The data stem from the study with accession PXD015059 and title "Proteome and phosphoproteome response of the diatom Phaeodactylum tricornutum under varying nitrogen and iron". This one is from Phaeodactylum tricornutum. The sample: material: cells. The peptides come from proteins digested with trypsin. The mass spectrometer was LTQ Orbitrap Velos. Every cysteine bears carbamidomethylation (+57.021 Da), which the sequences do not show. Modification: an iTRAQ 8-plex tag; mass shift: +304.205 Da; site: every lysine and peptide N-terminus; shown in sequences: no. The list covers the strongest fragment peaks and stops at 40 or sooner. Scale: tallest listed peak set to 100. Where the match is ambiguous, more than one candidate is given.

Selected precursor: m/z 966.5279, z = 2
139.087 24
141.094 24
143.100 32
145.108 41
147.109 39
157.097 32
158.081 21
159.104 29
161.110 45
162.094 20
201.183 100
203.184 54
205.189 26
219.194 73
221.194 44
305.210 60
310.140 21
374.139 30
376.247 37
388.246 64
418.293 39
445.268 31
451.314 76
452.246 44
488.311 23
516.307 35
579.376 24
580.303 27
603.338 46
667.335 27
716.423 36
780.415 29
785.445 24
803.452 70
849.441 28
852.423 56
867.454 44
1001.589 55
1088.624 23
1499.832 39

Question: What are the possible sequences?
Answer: M(+15.99)GASLSPEM(+15.99)LQK (0.99)

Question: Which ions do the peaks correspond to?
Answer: 451.314 (y1 +K), 579.376 (y2 +Q), 452.246 (b1 +M(+15.99)), 580.303 (b3 +GA), 667.335 (b4 +S), 780.415 (b5 +L), 867.454 (b6 +S), 1001.589 (y6-CH4SO), 1088.624 (y7-CH4SO), 445.268 (b2-CH4SO), 516.307 (b3-CH4SO), 603.338 (b4-CH4SO), 716.423 (b5-CH4SO), 803.452 (b6-CH4SO), 849.441 (b6-H2O), 305.210 (intact tag)

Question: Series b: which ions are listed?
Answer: b1, b3, b4, b5 and b6.